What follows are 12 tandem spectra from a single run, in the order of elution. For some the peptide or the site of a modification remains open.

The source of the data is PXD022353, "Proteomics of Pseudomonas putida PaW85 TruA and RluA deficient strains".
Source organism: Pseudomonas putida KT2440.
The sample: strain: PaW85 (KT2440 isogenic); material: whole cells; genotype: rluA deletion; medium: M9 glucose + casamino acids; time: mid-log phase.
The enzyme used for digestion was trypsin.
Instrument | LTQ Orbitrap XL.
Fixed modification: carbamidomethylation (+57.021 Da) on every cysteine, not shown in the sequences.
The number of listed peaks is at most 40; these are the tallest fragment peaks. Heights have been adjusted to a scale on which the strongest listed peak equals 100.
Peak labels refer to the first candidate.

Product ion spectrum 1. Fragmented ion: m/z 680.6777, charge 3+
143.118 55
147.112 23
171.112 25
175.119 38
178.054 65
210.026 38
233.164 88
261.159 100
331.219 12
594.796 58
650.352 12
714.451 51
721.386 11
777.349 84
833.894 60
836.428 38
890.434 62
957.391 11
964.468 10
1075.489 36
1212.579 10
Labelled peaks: 175.119: y1; 233.164: a2; 261.159: b2; 650.352: y6; 721.386: y7; 777.349: y14++; 833.894: y15++; 890.434: y16++; 964.468: y9
Best candidate: IFILHADHEQN(+0.98)ASTSTVR - possible, 50%; else IFILHADHEQ(+0.98)NASTSTVR - possible, 40%
These differ only in where the modification sits.
Species: Pseudomonas putida
Precursor neutral mass: 2039.011 Da

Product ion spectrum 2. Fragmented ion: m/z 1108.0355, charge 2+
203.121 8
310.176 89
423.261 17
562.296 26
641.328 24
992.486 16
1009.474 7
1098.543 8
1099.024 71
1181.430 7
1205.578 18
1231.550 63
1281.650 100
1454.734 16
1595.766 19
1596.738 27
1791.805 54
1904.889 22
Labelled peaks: 203.121: a2; 310.176: y2; 423.261: y3; 992.486: y18++; 1009.474: y9; 1098.543: precursor-H2O++; 1099.024: precursor-NH3++; 1205.578: b11; 1454.734: y13; 1791.805: b17; 1904.889: b18
Best candidate: VMTANGWFAARPSGTEDIYK via the M+1 peak - probable, 90%
Share of listed intensity explained: 55%
Species: Pseudomonas putida
Precursor neutral mass: 2214.056 Da (M+1 peak)

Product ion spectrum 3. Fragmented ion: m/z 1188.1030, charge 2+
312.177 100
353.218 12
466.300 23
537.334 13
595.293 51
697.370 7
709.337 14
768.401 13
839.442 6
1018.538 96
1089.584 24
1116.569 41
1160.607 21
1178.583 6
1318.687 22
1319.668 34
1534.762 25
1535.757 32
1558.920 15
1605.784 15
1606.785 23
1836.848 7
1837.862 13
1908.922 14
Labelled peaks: 312.177: y2; 353.218: b4; 466.300: b5; 537.334: b6; 595.293: y5; 697.370: b7; 709.337: y6; 768.401: b8; 839.442: b9; 1018.538: y9; 1089.584: y10; 1160.607: y11; 1178.583: precursor-NH3++; 1318.687: y13; 1534.762: y15; 1535.757: y15 13C; 1605.784: y16; 1606.785: y16 13C; 1836.848: y18; 1837.862: y18 13C
Best candidate: AAPLLACAASESAAAPVLNPADHR via the M+2 peak - confident, 99%
Share of listed intensity explained: 84%
Species: Pseudomonas putida
Precursor neutral mass: 2374.191 Da (M+2 peak)

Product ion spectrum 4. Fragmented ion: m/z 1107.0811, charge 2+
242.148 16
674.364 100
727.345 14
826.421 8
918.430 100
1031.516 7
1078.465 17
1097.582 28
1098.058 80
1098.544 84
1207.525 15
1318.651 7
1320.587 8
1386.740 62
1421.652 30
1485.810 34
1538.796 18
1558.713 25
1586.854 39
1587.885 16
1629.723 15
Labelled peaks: 674.364: y6; 727.345: b7; 826.421: b8; 1097.582: precursor-H2O++; 1098.058: precursor-NH3++; 1386.740: y13; 1485.810: y14; 1538.796: b15; 1586.854: y15
Best candidate: FGAVNHTVGTQVDIVPTIMGR via the M+1 peak - possible, 60%
Precursor neutral mass: 2212.148 Da (M+1 peak)

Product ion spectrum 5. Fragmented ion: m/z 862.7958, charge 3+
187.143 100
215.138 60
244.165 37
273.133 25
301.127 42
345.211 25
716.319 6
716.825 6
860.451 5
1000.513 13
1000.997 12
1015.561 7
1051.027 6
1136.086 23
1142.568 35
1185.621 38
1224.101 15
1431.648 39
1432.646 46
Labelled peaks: 187.143: a2; 215.138: b2; 244.165: y2; 860.451: y8; 1000.513: y18++; 1051.027: y19++; 1136.086: y21++; 1185.621: y22++
Best candidate: TIVGLTPIRESDINSQAMTELAPK via the M+2 peak - probable, 90%
Share of listed intensity explained: 52%
Species: Pseudomonas putida
Precursor neutral mass: 2585.366 Da (M+2 peak)

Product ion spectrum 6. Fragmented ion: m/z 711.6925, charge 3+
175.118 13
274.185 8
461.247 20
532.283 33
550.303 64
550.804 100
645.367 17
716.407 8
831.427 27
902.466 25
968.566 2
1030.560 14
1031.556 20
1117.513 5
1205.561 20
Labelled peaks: 175.118: y1; 461.247: y4; 532.283: y5; 645.367: y6; 716.407: y7; 831.427: y8; 902.466: y9; 1117.513: b10
Best candidate: GMKVVEEESQLADALASAQR via the M+1 peak - likely, 65%; else GMKVVEQESELADALASAQR via the M+1 peak - unlikely, 25%
Another sequence also explains some of the peaks.
Precursor neutral mass: 2132.056 Da (M+1 peak)

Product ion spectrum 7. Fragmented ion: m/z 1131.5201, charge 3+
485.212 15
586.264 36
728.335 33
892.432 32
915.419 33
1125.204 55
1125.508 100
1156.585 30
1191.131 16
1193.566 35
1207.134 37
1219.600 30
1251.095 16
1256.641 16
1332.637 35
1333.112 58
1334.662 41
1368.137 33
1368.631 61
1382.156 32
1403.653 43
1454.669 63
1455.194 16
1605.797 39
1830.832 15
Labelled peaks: 485.212: b4; 586.264: b5; 728.335: b7; 892.432: y8; 1125.204: precursor-H2O+++; 1125.508: precursor-NH3+++; 1193.566: y22++; 1251.095: y23++; 1332.637: y24++; 1334.662: y12; 1368.137: y25++; 1368.631: y25++ 13C; 1403.653: y26++; 1605.797: y15
Best candidate: AFEHTAAYDGMIANYMGTIDQAKETLSTEGR via the M+1 peak - possible, 45%; else AFEHTAAYDGMIANYMGTIDQAKDTLSTEAR via the M+1 peak - possible, 40%
Another sequence also explains some of the peaks.
Precursor neutral mass: 3391.538 Da (M+1 peak)

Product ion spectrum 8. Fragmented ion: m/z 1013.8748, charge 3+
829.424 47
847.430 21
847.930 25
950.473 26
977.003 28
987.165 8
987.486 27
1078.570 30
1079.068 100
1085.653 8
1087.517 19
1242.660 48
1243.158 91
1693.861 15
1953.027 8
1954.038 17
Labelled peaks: 950.473: y9; 977.003: y18++; 1085.653: b11; 1087.517: y10; 1242.660: y23++; 1243.158: y23++ 13C; 1953.027: y18; 1954.038: y18 13C
Best candidate: VIAAQAPAHLLPGGWLLLEHGYDQAAAVR via the M+2 peak - possible, 55%
Precursor neutral mass: 3038.603 Da (M+2 peak)

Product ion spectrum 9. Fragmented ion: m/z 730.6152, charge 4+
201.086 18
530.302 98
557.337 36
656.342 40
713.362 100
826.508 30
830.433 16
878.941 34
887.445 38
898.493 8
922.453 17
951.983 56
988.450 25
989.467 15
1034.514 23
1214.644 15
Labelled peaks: 201.086: b2; 557.337: y5; 830.433: y8; 887.445: y9; 988.450: b8; 1034.514: y10
Best candidate: EAYHNPYLLAEVDQQLFGSDAPVVSR via the M+1 peak - possible, 60%
Precursor neutral mass: 2918.432 Da (M+1 peak)

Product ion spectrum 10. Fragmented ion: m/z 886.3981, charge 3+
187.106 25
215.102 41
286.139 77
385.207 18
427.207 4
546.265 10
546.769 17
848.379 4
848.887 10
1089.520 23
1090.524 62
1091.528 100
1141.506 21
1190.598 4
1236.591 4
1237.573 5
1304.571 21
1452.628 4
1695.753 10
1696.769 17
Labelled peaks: 187.106: a2; 215.102: b2; 286.139: b3; 385.207: b4; 427.207: y3; 848.379: y13++; 848.887: y13++ 13C; 1141.506: y9; 1304.571: y10; 1695.753: y13; 1696.769: y13 13C
Best candidate: DVAVICEGDPFFYGSYMYLHDR via the M+3 peak - probable, 90%
Share of listed intensity explained: 52%
Species: Pseudomonas putida
Precursor neutral mass: 2656.172 Da (M+3 peak)

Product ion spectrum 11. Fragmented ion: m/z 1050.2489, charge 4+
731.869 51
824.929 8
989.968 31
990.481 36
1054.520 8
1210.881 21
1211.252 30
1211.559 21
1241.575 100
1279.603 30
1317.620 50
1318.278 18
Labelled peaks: 731.869: y12++; 824.929: y14++; 1054.520: y18++; 1241.575: y32+++; 1279.603: y33+++
Best candidate: VFINPSVEELTHDMGQYQEGCLSVPGFYENVDRPLR via the M+2 peak - unlikely, 25%; else VFIN(+0.98)PSVEELTHDMGQYQEGCLSVPGFYENVDRPLR via the M+1 peak - unlikely, 25%; else VFINPSVEELTHDMGQYQ(+0.98)EGCLSVPGFYENVDRPLR via the M+1 peak - unlikely, 5%; else VFINPSVEELTHDMGQ(+0.98)YQEGCLSVPGFYENVDRPLR via the M+1 peak - unlikely, 5%
The extra dalton could be deamidation or an isotope peak.
Precursor neutral mass: 4196.966 Da (M+2 peak)

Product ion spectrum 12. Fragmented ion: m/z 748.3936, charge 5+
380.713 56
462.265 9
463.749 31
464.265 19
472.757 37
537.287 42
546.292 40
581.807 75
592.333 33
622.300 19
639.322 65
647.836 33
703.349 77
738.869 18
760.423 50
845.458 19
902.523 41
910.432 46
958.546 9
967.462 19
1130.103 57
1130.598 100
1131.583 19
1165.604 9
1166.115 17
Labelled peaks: 380.713: b7++; 462.265: y4; 463.749: b9-H2O++; 464.265: b4; 472.757: b9++; 537.287: b10-H2O++; 546.292: b10++; 581.807: b11++; 592.333: b5; 622.300: y5; 639.322: b12++; 703.349: b13++; 738.869: b14++; 760.423: b7; 845.458: y15++; 910.432: b18++; 958.546: y17++; 1130.103: y21++; 1130.598: y21++ 13C; 1165.604: y22++; 1166.115: y22++ 13C
Best candidate: RGIHQPAPSFADQAGGNDLLETGIKVIDLVCPFAK via the M+3 peak - likely, 80%; else RGIHQPAPSFADQAGGN(+0.98)DLLETGIKVIDLVCPFAK via the M+2 peak - unlikely, 10%
The extra dalton could be deamidation or an isotope peak.
Species: Pseudomonas putida
Precursor neutral mass: 3736.932 Da (M+3 peak)